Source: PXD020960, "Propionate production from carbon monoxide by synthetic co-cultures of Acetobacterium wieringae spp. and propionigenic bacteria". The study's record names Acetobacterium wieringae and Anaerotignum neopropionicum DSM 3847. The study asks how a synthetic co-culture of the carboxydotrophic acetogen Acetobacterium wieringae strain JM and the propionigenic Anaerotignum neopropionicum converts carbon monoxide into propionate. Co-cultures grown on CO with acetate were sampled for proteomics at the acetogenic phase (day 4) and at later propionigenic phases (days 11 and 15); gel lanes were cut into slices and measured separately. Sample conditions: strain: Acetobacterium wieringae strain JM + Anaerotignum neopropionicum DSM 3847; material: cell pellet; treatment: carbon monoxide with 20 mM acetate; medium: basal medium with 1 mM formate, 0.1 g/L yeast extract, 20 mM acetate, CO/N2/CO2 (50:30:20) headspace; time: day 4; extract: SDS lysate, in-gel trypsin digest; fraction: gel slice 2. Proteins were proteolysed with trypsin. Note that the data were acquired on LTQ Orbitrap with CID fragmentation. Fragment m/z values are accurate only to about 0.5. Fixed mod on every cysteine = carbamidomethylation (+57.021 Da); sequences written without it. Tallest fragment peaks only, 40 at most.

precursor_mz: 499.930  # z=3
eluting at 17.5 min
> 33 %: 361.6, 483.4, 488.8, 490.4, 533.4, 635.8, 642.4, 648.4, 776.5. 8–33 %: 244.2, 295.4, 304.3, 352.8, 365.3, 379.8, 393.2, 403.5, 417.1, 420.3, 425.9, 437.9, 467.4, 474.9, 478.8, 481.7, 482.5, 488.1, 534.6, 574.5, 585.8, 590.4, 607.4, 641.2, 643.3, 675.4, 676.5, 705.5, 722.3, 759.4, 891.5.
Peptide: KVHEIDQDICIK, high
Molecular formula: C64H108N18O21S
Share of listed intensity explained: 48%
Bond coverage: 7 of 11
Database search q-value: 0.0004
Protein: NADH-quinone oxidoreductase subunit NuoF (FXB42_01830, A0A5D0WX77)
Residues: 556-567
Species: Acetobacterium wieringae
Measured neutral mass: 1496.768 Da
Order not fixed by the main ion series: K1-V2, E4-I5, C10-K12
Assigned peaks: 304.3 -> b5^2, 352.8 -> b6-H2O^2, 361.6 -> b6^2, 365.3 -> b3, 420.3 -> y3, 425.9 -> b7^2, 483.4 -> b8^2, 533.4 -> y4, 534.6 -> y4+i, 590.4 -> b5-NH3, 607.4 -> b5, 635.8 -> y10^2, 648.4 -> y5, 676.5 -> b11^2 or y11-H2O^2, 776.5 -> y6, 891.5 -> y7